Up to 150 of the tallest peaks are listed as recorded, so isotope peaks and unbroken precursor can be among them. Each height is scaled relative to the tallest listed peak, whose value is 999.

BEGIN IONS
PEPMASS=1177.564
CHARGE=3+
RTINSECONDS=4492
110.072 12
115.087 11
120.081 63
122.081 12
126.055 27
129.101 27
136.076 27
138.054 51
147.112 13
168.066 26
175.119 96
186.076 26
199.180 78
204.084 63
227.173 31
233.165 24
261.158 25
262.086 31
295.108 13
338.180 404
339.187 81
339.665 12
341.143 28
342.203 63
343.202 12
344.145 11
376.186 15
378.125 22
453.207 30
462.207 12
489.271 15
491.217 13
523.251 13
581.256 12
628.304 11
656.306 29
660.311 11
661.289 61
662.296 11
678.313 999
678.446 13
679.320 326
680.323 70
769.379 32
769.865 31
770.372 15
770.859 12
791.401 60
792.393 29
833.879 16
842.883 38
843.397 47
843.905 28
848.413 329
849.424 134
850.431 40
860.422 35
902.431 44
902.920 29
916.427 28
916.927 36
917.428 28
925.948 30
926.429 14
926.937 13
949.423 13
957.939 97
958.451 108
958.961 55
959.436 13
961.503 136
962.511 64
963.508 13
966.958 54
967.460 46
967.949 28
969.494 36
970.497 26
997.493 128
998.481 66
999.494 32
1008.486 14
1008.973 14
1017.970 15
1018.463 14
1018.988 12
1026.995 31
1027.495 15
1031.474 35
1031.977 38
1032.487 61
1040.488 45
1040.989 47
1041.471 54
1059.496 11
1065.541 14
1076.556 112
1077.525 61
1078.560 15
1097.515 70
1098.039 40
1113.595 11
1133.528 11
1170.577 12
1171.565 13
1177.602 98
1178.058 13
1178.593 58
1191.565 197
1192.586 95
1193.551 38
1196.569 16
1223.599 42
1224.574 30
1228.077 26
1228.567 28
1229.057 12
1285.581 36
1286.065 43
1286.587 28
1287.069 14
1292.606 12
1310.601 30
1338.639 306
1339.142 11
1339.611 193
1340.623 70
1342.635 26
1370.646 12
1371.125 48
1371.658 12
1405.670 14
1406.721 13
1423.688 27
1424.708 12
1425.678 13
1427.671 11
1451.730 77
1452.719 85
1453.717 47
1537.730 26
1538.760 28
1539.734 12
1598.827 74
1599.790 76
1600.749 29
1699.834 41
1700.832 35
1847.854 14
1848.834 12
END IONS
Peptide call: ILDFFSHHPESLNM[+15.9949]FTFLFDDIGIPQDYR (99%)
Chemical formula: C165H232N38O47S
Labelled peaks:
m/z 678.313: y5
m/z 338.180: y2
m/z 848.413: y7
m/z 679.320: y5+i
m/z 1338.639: y11
m/z 1191.565: y10
m/z 961.503: y8
m/z 849.424: y7+i
m/z 997.493: b8
m/z 1076.556: y9
m/z 957.939: b16-H2O^2
m/z 175.119: y1
m/z 339.187: y2+i
m/z 199.180: a2
m/z 1451.730: y12
m/z 680.323: y5+2i
m/z 962.511: y8+i
m/z 120.081: imm. F
m/z 342.203: b3
m/z 1032.487: b17-H2O^2+2i
m/z 661.289: y5-NH3
m/z 791.401: y6
m/z 966.958: b16^2
m/z 1040.989: b17^2+i
m/z 967.460: b16^2+i
m/z 1040.488: b17^2
m/z 1223.599: b10
m/z 1699.834: y14
m/z 850.431: y7+2i
m/z 842.883: b14^2
m/z 1031.977: b17-H2O^2+i
m/z 1285.581: b21^2
m/z 916.927: b15^2+i
m/z 969.494: a8
m/z 1031.474: b17-H2O^2
m/z 860.422: b7
m/z 1700.832: y14+i
m/z 769.379: b13^2
m/z 227.173: b2
m/z 262.086: int NM[+15.9949]
m/z 453.207: y3
m/z 1310.601: b11
m/z 917.428: b15^2+2i
m/z 341.143: int PQD
m/z 916.427: b15^2
m/z 1423.688: b12
m/z 136.076: imm. Y
m/z 970.497: a8+i
m/z 1228.077: b20^2
m/z 1537.730: b13
m/z 261.158: int FL
m/z 233.165: int FL-CO
m/z 833.879: b14-H2O^2
m/z 489.271: b4
m/z 376.186: int LDF
m/z 1405.670: b12-H2O
m/z 523.251: int LDFF
m/z 1171.565: precursor-H2O^3
m/z 963.508: y8+2i
m/z 491.217: int LFDD
m/z 295.108: int M[+15.9949]F
m/z 1170.577: b19^2
m/z 581.256: y4
m/z 1292.606: b11-H2O
m/z 1539.734: b26^2
m/z 110.072: imm. H
m/z 1370.646: b23^2
m/z 339.665: y5^2
m/z 660.311: y5-H2O
m/z 662.296: y5-NH3+i
m/z 344.145: int DDI
m/z 1059.496: y9-NH3

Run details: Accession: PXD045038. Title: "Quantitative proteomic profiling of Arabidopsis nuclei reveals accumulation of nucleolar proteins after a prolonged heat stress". This one is from Arabidopsis thaliana. Sample conditions: strain: Col-0; material: seedling nuclei; time: 15-day-old seedlings; medium: MS medium with 1% sucrose; extract: nuclear protein extract. Enzyme used for proteolysis: trypsin. The mass spectrometer used for acquisition was Q Exactive Plus.